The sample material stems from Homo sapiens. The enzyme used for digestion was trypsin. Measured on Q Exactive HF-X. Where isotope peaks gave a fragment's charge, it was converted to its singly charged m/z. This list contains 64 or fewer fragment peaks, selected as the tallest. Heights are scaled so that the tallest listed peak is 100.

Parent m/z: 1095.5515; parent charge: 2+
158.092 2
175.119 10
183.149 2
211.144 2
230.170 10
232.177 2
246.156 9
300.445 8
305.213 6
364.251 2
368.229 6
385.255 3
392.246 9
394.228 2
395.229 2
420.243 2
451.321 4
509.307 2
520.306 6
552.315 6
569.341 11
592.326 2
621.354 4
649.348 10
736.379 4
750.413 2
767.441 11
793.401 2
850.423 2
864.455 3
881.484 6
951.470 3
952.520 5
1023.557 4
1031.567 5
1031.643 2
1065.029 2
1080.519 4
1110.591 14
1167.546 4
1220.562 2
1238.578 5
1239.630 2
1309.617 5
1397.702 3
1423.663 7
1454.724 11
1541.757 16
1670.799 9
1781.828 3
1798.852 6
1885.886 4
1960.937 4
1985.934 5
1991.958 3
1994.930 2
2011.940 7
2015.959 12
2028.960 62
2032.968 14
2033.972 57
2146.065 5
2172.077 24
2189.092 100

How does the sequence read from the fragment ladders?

With m/z 1095.5515 and charge 2+, the precursor has a neutral mass of 2189.088 Da.

Start at 19.018 (water plus a proton) and follow the y series from the C-terminus:
y1 175.119: +156.101 = R
y3 385.255: +210.136 = a gap that may be L/I + P (this step gives no order)
y5 569.341: +184.086 = a gap that may be P + S (this step gives no order)
y7 767.441: +198.100 = a gap that may be P + T (this step gives no order)
y8 881.484: +114.043 = N
y9 952.520: +71.036 = A
y10 1023.557: +71.037 = A
y11 1110.591: +87.034 = S
y12 1239.630: +129.039 = E
y14 1397.702: +158.072 = a gap that may be A + S, or G + T (this step gives no order)
y15 1454.724: +57.022 = G
y16 1541.757: +87.033 = S
y17 1670.799: +129.042 = E
y18 1798.852: +128.053 = Q
The last y ion falls 391.24 short of MH+, which corresponds to S with the terminal +304.21

In the b series, reading runs from the N-terminus and begins at a proton (1.007):
b1 392.246: +391.239 = S with the terminal +304.21
b2 520.306: +128.060 = Q
b3 649.348: +129.042 = E
b4 736.379: +87.031 = S
b5 793.401: +57.022 = G
b6 850.423: +57.022 = G
b7 951.470: +101.047 = T
b8 1080.519: +129.049 = E
b9 1167.546: +87.027 = S
b10 1238.578: +71.032 = A
b11 1309.617: +71.039 = A
b12 1423.663: +114.046 = N

What the steps support is (tmtpro)-SQESGGTESAAN{198.100}{184.086}{210.136}R; they leave the rest open.

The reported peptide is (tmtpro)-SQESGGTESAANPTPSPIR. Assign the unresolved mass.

PT accounts for the 198.100 gap (calc. 198.100).
PS accounts for the 184.086 gap (calc. 184.085).
PI accounts for the 210.136 gap (calc. 210.137).
The whole peptide comes to 2189.088 Da, against 2189.088 measured.

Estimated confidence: confident, 99%
Ions assigned: 158.092 (y1-NH3); 175.119 (y1); 305.213 (cleaved tag); 364.251 (a1); 368.229 (y3-NH3); 385.255 (y3); 392.246 (b1); 395.229 (PSPI internal); 520.306 (b2); 552.315 (y5-NH3); 569.341 (y5); 621.354 (a3); 649.348 (b3); 736.379 (b4); 750.413 (y7-NH3); 767.441 (y7); 793.401 (b5); 850.423 (b6); 864.455 (y8-NH3); 881.484 (y8); 951.470 (b7); 952.520 (y9); 1023.557 (y10); 1080.519 (b8); 1110.591 (y11); 1167.546 (b9); 1220.562 (b10-H2O); 1238.578 (b10); 1239.630 (y12); 1309.617 (b11); 1397.702 (y14); 1423.663 (b12); 1454.724 (y15); 1541.757 (y16); 1670.799 (y17); 1781.828 (y18-NH3); 1798.852 (y18); 1885.886 (b17-NH3)